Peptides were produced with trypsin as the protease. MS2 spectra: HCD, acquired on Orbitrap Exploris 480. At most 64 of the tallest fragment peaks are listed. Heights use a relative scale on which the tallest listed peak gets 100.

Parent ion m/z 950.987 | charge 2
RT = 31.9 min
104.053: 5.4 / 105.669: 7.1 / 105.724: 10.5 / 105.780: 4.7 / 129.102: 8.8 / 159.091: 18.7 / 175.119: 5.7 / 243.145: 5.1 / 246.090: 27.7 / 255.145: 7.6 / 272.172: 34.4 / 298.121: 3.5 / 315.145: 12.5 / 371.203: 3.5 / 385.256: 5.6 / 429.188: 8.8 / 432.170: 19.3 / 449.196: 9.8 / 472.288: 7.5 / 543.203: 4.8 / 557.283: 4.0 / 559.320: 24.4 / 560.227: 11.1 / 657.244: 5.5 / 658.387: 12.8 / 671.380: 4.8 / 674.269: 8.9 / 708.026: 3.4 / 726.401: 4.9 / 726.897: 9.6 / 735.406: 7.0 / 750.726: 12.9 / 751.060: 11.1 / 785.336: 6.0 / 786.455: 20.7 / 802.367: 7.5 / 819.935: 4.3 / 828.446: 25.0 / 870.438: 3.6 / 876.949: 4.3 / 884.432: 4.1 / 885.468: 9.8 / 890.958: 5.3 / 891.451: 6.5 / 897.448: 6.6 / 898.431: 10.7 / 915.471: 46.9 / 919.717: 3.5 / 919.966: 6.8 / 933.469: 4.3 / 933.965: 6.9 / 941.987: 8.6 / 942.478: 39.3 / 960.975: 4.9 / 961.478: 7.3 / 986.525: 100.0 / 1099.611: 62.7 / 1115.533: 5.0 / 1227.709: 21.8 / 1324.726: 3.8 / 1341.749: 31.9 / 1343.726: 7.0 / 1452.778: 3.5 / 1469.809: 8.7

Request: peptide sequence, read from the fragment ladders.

The precursor at m/z 950.987 with charge 2+ has a neutral mass of 1899.959 Da.

The y series is read from the C-terminus and starts from water plus a proton (19.018):
y1 175.119: +156.101 = R
y2 272.172: +97.053 = P
y3 385.256: +113.084 = L/I
y4 472.288: +87.032 = S
y5 559.320: +87.032 = S
y6 658.387: +99.067 = V
y ion 986.525: +328.138 = an unread stretch
y ion 1099.611: +113.086 = L/I
y ion 1227.709: +128.098 = K
y ion 1341.749: +114.040 = N
y ion 1469.809: +128.060 = Q
Going from the last y ion to the whole peptide (MH+): 431.16 = an unread stretch

Take a proton (1.007) as the start and read the b series from the N-terminus:
b2 246.090: +245.083 = possibly M + N
b3 432.170: +186.080 = W
b4 560.227: +128.057 = Q
b5 674.269: +114.042 = N
b6 802.367: +128.098 = K
b ion 1115.533: +313.166 = an unread stretch

The complement of y 986.525 lies 200.08 from b 1115.533: possibly A + E
The complement of y 658.387 lies 128.05 from b 1115.533: Q

These steps get as far as [gap 245.083]WQNKL[gap 200.08]QVSSLPR, leaving the gaps open. Leu and Ile weigh the same, so both are written L.

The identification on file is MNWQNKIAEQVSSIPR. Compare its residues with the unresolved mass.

- MN: calculated 245.083, observed 245.083
- AE: calculated 200.080, observed 200.08
Peptide mass: 1899.963 Da (calculated).

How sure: 99%
Peak identities:
mz,ion
986.525,y9
1099.611,y10
942.478,precursor-NH3^2+
272.172,y2
1341.749,y12
246.090,b2
828.446,y14^2+
559.320,y5
1227.709,y11
432.170,b3
159.091,immonium W
658.387,y6
315.145,int(WQ)
560.227,b4
898.431,b7-NH3
885.468,y15^2+
726.897,y13-NH3^2+
674.269,b5
429.188,int(NWQ)
1469.809,y13
941.987,precursor-H2O^2+
255.145,y2-NH3
802.367,b6
472.288,y4
735.406,y13^2+
897.448,b7-H2O
785.336,b6-NH3
175.119,y1
385.256,y3
657.244,b5-NH3
104.053,immonium M
243.145,int(NK)
1115.533,b9
726.401,y13-H2O^2+
543.203,b4-NH3
671.380,y12^2+
876.949,y15-NH3^2+
819.935,y14-NH3^2+
557.283,int(WQNK)
1324.726,y12-NH3
371.203,int(QNK)
1452.778,y13-NH3